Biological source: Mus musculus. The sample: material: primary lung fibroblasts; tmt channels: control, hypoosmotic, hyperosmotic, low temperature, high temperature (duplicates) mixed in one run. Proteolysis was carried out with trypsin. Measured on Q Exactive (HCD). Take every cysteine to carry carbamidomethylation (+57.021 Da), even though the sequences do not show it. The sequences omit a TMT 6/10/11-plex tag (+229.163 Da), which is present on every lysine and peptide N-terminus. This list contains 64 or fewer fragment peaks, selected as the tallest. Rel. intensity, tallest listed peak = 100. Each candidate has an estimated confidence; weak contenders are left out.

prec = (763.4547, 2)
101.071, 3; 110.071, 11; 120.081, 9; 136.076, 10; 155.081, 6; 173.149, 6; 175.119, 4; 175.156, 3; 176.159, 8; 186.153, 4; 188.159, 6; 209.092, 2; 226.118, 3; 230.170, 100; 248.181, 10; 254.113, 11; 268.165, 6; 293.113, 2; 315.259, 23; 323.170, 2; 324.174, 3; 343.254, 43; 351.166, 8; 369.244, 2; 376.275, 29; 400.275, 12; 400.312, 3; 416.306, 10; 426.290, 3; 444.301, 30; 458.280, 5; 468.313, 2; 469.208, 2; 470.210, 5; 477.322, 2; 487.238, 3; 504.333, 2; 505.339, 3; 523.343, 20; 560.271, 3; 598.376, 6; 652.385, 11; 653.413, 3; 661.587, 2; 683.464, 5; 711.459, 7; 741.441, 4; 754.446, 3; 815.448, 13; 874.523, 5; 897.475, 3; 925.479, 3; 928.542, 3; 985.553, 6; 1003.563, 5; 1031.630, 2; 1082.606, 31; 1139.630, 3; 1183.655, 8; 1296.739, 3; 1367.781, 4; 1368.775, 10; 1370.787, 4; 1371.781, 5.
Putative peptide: LTPGLYEFK (very high, 99%)
Mods: only the fixed ones | Calculated monoisotopic mass: 1524.8958 Da | Precursor error: -0.6 ppm | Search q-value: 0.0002 | Precursor neutral mass: 1524.895 Da
Marked peaks: 120.081 = Imm-F, 136.076 = Imm-Y, 155.081 = PG internal, 230.170 = cleaved tag, 268.165 = PGL internal, 293.113 = YE internal, 315.259 = a1+, 343.254 = b1+, 376.275 = y1+, 416.306 = a2+, 426.290 = b2-H2O+, 444.301 = b2+, 523.343 = y2+, 560.271 = PGLYE internal, 598.376 = b4+, 652.385 = y3+, 683.464 = a5+, 711.459 = b5+, 754.446 = precursor-H2O++, 815.448 = y4+, 874.523 = b6+, 985.553 = y6+, 1003.563 = b7+, 1082.606 = y7+, 1183.655 = y8+